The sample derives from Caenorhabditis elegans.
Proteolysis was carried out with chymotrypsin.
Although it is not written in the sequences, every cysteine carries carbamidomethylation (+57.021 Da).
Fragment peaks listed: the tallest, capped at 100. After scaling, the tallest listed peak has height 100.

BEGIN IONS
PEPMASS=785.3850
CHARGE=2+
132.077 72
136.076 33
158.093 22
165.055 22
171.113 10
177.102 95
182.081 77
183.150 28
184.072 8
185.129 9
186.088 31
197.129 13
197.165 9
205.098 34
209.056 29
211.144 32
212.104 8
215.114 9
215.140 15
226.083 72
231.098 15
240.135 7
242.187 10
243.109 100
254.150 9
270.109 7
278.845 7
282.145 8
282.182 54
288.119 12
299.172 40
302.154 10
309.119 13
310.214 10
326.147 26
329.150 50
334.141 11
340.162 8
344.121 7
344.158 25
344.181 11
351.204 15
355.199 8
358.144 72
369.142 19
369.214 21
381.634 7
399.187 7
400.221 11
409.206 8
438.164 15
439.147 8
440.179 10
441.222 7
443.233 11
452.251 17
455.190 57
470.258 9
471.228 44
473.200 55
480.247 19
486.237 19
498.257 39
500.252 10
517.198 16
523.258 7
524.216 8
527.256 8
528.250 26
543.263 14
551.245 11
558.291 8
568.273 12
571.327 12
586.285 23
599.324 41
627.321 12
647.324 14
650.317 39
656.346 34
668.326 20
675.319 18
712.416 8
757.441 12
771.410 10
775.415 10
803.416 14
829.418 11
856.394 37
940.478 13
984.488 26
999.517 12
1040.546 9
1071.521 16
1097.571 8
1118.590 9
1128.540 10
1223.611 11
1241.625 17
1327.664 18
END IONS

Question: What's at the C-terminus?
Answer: Tyrosine (Y).

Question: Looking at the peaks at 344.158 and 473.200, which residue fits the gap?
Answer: Difference 129.042, in line with glutamate (E) (residue mass 129.043).

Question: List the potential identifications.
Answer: NQTEIKPEMIGFY (confidence 0.99)

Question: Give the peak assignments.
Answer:
immonium Y	136.076
y1	182.081
a2	215.114
b2-NH3	226.083
b2	243.109
int(MIG)	302.154
b3-H2O	326.147
y2	329.150
b3	344.158
int(TEI)	344.181
int(KPE)	355.199
int(PEM)	358.144
b4-H2O	455.190
int(PEMI)	471.228
b4	473.200
int(KPEM)	486.237
b9-H2O++	527.256
int(PEMIG)	528.250
a5	558.291
b5-H2O	568.273
b5	586.285
int(PEMIGF)	675.319
y7	856.394
b8	940.478
y8	984.488
b9	1071.521
y9	1097.571
b11-H2O	1223.611
b11	1241.625
y11	1327.664

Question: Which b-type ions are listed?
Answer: b2, b3, b4, b5, b8, b9 and b11.